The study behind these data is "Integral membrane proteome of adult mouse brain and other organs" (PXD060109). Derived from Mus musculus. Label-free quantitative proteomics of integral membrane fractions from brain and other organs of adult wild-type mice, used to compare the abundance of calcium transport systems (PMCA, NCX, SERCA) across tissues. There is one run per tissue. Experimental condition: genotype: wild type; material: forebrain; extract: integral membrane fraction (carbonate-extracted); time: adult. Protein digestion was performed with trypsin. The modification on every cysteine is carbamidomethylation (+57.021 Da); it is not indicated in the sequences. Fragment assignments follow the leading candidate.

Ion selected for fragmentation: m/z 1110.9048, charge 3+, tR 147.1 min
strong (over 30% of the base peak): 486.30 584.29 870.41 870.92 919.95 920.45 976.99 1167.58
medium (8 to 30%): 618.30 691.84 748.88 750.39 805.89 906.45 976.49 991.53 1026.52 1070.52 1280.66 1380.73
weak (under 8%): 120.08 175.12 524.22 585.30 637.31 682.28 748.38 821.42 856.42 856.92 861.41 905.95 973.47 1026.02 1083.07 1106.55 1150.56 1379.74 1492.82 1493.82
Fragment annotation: 120.08 -> Imm-F; 175.12 -> y1; 486.30 -> y4; 524.22 -> b4; 584.29 -> y10^2; 618.30 -> b11^2; 637.31 -> b5; 682.28 -> int PPGEWD; 691.84 -> b12^2; 748.38 -> b13^2; 748.88 -> b13^2 isotope; 750.39 -> b6; 805.89 -> b14^2; 821.42 -> b7; 870.41 -> b15^2; 870.92 -> b15^2 isotope; 919.95 -> b16^2; 920.45 -> b16^2 isotope; 973.47 -> y8; 976.49 -> b17^2; 976.99 -> b17^2 isotope; 991.53 -> b9; 1026.02 -> b18^2; 1070.52 -> y9; 1106.55 -> b10; 1150.56 -> y10-17; 1167.58 -> y10; 1280.66 -> y11; 1379.74 -> y12; 1380.73 -> y12 isotope; 1492.82 -> y13; 1493.82 -> y13 isotope
Best match: DRHDLIAGIDEFLDEVIVLPPGEWDPTIR
Est. probability: 99%
Mods: none | Explained intensity: 91% | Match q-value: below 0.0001 | Protein match: Electrogenic sodium bicarbonate cotransporter 1 (Slc4a4, O88343) | Position in protein: 362-390 | Observed mass: 3329.693 Da